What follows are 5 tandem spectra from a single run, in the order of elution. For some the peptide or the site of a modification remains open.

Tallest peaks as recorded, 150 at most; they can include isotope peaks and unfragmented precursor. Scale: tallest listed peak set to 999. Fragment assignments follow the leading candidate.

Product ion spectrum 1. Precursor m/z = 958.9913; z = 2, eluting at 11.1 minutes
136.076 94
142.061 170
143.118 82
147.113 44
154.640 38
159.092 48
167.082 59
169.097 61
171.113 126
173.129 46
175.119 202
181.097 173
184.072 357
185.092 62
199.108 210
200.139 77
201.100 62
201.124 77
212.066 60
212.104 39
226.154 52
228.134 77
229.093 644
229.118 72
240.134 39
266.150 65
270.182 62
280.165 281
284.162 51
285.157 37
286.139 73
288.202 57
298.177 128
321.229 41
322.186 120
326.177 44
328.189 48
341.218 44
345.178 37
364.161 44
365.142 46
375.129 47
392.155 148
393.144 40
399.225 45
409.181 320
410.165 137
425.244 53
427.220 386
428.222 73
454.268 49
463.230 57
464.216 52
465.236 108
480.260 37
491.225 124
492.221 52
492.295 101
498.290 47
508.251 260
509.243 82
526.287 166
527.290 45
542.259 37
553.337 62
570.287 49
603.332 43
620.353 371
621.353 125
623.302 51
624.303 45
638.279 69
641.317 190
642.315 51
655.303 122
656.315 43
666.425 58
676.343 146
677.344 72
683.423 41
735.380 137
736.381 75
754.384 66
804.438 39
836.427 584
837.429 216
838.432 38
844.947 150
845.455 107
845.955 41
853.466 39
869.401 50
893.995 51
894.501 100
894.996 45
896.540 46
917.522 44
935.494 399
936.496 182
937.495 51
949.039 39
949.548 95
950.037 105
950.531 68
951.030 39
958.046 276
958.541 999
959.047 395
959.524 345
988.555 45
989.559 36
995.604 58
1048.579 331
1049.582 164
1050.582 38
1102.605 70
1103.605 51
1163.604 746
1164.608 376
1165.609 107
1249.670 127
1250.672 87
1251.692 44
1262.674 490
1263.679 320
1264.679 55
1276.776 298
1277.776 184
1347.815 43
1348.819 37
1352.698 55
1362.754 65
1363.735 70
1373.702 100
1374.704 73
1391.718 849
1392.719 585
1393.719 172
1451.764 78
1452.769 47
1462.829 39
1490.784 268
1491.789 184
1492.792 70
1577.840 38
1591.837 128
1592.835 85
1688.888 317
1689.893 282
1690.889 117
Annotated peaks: 175.119 (y(1) +R); 322.186 (y(2) +F); 492.295 (y(4) +GL); 620.353 (y(5) +Q); 735.380 (y(6) +D); 836.427 (y(7) +T); 935.494 (y(8) +V); 1048.579 (y(9) +L); 1163.604 (y(10) +D); 1262.674 (y(11) +V); 1391.718 (y(12) +E); 1490.784 (y(13) +V); 1591.837 (y(14) +T); 1688.888 (y(15) +P); 844.947 (y(15)++); 229.093 (b(2) +(cam)-GN); 655.303 (b(6)); 869.401 (b(8) +VD); 1373.702 (y(12)-H2O); 212.066 (b(2)-NH3); 409.181 (b(4)-H2O); 410.165 (b(4)-NH3); 508.251 (b(5)-H2O); 638.279 (b(6)-NH3); 201.100 (a(2)); 143.118 (GL-CO internal); 171.113 (GL internal); 173.129 (TV-CO internal); 181.097 (PT-H2O internal); 199.108 (PT internal); 201.124 (TV internal); 212.104 (NP internal); 229.118 (VE internal); 280.165 (PTV-H2O internal); 298.177 (PTV internal); 328.189 (VEV internal); 427.220 (PTVE internal); 526.287 (PTVEV internal); 641.317 (PTVEVD internal); 428.222 (PTVE internal 13C); 527.290 (PTVEV internal 13C); 621.353 (y(5) 13C); 642.315 (PTVEVD internal 13C); 736.381 (y(6) 13C); 837.429 (y(7) 13C); 838.432 (y(7) 13C2); 845.455 (y(15)++ 13C); 845.955 (y(15)++ 13C2); 936.496 (y(8) 13C); 937.495 (y(8) 13C2); 1049.582 (y(9) 13C); 1050.582 (y(9) 13C2); 1164.608 (y(10) 13C); 1165.609 (y(10) 13C2); 1263.679 (y(11) 13C); 1264.679 (y(11) 13C2); 1374.704 (y(12)-H2O 13C); 1392.719 (y(12) 13C); 1393.719 (y(12) 13C2); 1491.789 (y(13) 13C); 1492.792 (y(13) 13C2); 1592.835 (y(14) 13C); 1689.893 (y(15) 13C); 1690.889 (y(15) 13C2)
Assignment: (cam)-GNPTVEVDLVTDQGLFR, probability 60%
Precursor neutral mass: 1915.968 Da

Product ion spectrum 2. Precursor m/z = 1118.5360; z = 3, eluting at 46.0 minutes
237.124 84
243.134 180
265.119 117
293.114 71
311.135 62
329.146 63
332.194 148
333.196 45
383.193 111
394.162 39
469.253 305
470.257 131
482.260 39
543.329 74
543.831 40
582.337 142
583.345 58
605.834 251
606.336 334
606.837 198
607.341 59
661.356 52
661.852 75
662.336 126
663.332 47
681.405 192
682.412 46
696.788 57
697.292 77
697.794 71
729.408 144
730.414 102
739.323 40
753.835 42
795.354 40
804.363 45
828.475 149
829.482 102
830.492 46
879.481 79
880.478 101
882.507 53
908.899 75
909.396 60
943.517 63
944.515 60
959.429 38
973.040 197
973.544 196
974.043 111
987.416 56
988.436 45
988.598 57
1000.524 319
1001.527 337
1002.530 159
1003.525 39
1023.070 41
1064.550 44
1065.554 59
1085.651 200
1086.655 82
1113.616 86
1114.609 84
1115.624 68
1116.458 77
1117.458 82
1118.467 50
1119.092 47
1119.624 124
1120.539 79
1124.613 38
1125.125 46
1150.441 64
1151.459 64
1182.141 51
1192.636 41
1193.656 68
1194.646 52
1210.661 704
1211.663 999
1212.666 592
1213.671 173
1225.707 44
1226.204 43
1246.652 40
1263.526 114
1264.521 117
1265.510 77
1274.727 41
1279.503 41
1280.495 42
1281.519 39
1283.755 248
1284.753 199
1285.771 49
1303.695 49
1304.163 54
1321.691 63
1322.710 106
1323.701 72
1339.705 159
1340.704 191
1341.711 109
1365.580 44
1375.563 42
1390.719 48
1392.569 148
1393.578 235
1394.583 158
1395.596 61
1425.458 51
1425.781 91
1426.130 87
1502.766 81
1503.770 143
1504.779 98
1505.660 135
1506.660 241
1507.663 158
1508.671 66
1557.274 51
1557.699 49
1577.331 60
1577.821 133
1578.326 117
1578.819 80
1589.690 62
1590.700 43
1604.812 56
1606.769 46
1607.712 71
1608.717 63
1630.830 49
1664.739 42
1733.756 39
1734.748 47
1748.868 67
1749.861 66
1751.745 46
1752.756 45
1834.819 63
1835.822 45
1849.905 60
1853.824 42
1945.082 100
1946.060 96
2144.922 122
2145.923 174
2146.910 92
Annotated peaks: none made
Assignment: no peptide assigned
Precursor neutral mass: 3352.586 Da

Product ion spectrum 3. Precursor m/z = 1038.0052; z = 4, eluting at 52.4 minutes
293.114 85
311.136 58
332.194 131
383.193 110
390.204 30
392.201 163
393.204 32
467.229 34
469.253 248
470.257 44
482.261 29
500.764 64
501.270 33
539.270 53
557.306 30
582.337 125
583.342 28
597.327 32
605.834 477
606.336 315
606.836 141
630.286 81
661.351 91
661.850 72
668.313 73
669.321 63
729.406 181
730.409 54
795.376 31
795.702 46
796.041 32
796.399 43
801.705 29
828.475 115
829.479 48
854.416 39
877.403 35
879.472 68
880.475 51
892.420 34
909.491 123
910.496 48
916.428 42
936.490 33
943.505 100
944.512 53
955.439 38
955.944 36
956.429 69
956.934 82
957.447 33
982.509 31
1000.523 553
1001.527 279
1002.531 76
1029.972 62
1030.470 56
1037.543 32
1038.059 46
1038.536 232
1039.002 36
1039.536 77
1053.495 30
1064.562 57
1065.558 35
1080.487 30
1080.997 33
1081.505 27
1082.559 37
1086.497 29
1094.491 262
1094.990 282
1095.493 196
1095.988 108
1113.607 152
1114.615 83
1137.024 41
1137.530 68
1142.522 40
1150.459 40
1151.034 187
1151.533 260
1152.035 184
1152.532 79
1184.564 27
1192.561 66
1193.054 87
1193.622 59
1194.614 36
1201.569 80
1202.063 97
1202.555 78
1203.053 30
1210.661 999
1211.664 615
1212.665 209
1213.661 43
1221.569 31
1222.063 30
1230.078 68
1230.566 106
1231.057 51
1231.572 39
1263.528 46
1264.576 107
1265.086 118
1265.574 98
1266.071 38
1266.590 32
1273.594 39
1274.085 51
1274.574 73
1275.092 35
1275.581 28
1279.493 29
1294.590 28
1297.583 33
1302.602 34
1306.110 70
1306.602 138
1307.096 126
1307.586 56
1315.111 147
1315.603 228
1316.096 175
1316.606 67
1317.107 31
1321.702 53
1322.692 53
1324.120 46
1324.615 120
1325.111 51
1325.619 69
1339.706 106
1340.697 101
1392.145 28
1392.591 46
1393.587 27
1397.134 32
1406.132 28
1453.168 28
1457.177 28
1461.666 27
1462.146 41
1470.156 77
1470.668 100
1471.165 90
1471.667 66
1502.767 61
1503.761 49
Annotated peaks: none made
Assignment: unknown
Precursor neutral mass: 4147.992 Da

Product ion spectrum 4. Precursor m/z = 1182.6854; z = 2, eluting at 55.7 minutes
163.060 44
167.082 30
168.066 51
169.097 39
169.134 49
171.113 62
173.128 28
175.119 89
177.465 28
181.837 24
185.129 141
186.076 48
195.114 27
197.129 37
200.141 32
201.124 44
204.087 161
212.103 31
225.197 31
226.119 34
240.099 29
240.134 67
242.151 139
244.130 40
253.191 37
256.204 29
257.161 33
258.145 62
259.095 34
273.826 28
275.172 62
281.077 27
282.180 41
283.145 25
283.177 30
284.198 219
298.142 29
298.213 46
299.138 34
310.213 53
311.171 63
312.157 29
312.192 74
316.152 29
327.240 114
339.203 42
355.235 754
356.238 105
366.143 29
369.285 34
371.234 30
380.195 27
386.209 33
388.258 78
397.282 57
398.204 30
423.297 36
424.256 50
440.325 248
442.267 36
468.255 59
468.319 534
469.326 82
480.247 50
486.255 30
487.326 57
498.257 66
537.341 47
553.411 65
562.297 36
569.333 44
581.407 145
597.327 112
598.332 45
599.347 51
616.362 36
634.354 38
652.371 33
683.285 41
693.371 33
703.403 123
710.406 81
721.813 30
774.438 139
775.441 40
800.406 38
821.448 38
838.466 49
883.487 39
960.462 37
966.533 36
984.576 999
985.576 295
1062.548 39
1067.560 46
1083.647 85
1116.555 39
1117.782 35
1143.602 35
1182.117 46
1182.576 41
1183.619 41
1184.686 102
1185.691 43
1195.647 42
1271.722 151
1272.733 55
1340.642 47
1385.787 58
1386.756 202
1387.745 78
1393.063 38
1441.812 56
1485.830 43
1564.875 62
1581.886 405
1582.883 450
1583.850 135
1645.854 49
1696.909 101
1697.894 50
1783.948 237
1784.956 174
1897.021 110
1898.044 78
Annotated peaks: 275.172 (y(2) +QK); 388.258 (y(3) +L); 487.326 (y(4) +V); 616.362 (y(5) +E); 703.403 (y(6) +S); 774.438 (y(7) +A); 984.576 (y(9) +PI); 1083.647 (y(10) +V); 1184.686 (y(11) +T); 1271.722 (y(12) +S); 1386.756 (y(13) +N(deam)); 1485.830 (y(14) +V); 1582.883 (y(15) +P); 1696.909 (y(16) +N); 1783.948 (y(17) +S); 1897.021 (y(18) +I); 185.129 (b(2) +AI); 298.213 (b(3) +I); 355.235 (b(4) +G); 468.319 (b(5) +I); 581.407 (b(6) +I); 257.161 (y(2)-H2O); 258.145 (y(2)-NH3); 371.234 (y(3)-NH3); 599.347 (y(5)-NH3); 1564.875 (y(15)-H2O); 883.487 (y(17)-H2O++); 327.240 (a(4)); 440.325 (a(5)); 553.411 (a(6)); 169.134 (PV-CO internal); 171.113 (IG internal); 173.128 (IS-CO internal); 197.129 (PV internal); 201.124 (IS internal); 212.103 (NP internal); 242.151 (LQ internal); 282.180 (PIA internal); 284.198 (IIG internal); 298.142 (SEV-H2O internal); 299.138 (SNP internal); 310.213 (VPI internal); 311.171 (NPV internal); 312.157 (PVN(deam) internal); 316.152 (SEV internal); 397.282 (IIGI internal); 398.204 (SNPV internal); 498.257 (PIASE internal); 597.327 (PIASEV internal); 356.238 (b(4) 13C); 469.326 (b(5) 13C); 598.332 (PIASEV internal 13C); 775.441 (y(7) 13C); 985.576 (y(9) 13C); 1185.691 (y(11) 13C); 1272.733 (y(12) 13C); 1784.956 (y(17) 13C)
Assignment: AIIGIISNPVN(deam)STVPIASEVLQK, probability 95%
Precursor mass error: +10.6 ppm
Precursor neutral mass: 2363.356 Da

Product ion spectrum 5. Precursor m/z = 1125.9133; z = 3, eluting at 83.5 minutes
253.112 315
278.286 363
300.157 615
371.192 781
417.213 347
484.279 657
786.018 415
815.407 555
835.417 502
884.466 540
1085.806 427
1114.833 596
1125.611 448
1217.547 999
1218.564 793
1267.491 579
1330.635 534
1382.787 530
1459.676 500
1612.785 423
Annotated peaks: 815.407 (y(7)); 1217.547 (y(11)); 1330.635 (y(12) +I); 1459.676 (y(13) +E); 300.157 (b(3) +DAL); 371.192 (b(4) +A); 484.279 (b(5) +L); 884.466 (b(9))
Assignment: DALALISEAIEKAGYTGLVEIGMDVAASEFYK as its M+1 isotope, probability 90%
Precursor neutral mass: 3374.718 Da (M+1 peak)

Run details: Digestion of the proteins employed trypsin. Data acquired on Q Exactive HF.